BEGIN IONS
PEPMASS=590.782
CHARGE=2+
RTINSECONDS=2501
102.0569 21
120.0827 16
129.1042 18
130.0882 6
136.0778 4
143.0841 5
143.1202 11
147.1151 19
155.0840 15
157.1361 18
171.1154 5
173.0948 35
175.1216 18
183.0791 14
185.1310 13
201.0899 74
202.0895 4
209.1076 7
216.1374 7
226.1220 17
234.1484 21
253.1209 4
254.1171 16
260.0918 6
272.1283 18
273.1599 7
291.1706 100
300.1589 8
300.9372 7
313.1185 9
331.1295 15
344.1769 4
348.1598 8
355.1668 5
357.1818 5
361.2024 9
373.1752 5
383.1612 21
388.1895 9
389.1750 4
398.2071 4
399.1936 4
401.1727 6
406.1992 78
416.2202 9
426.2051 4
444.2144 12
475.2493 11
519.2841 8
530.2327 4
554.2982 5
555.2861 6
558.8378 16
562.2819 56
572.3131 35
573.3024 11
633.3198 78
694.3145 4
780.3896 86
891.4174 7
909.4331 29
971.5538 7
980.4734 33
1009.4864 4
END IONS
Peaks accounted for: 175.1216: y_1, 361.2024: y_2, 475.2493: y_3, 562.2819: y_4, 633.3198: y_5, 780.3896: y_6, 909.4331: y_7, 980.4734: y_8, 201.0899: b_2, 272.1283: b_3, 401.1727: b_4, 344.1769: y_2-NH3, 891.4174: y_7-H2O, 183.0791: b_2-H2O, 254.1171: b_3-H2O, 383.1612: b_4-H2O, 530.2327: b_5-H2O, 102.0569: a_1, 173.0948: a_2, 373.1752: a_4, 143.0841: int AA, 348.1598: int AEF, 120.0827: immonium F
Plausible peptides:
- EAAEFASNWR (confidence 0.99)
Mods: none
Molecular formula: C52H73N15O17
Explained intensity: 51%
Protein match: Carbamoyl phosphate synthase small chain (pyrAA, A0A1D2JX70)
Precursor neutral mass: 1179.549 Da

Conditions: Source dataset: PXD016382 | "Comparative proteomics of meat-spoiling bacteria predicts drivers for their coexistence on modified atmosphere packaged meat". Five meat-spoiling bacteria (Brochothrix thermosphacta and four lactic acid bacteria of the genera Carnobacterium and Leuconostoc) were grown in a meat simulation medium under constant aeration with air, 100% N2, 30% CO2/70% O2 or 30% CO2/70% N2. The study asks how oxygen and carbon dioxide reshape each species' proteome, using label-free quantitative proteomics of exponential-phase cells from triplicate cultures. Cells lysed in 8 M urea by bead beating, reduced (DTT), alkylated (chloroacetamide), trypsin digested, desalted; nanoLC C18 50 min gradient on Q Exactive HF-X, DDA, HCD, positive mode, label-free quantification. Sample conditions: material: bacterial cells; medium: meat simulation medium; time: exponential growth phase. Protease used: trypsin. Acquired on Q Exactive HF-X with HCD.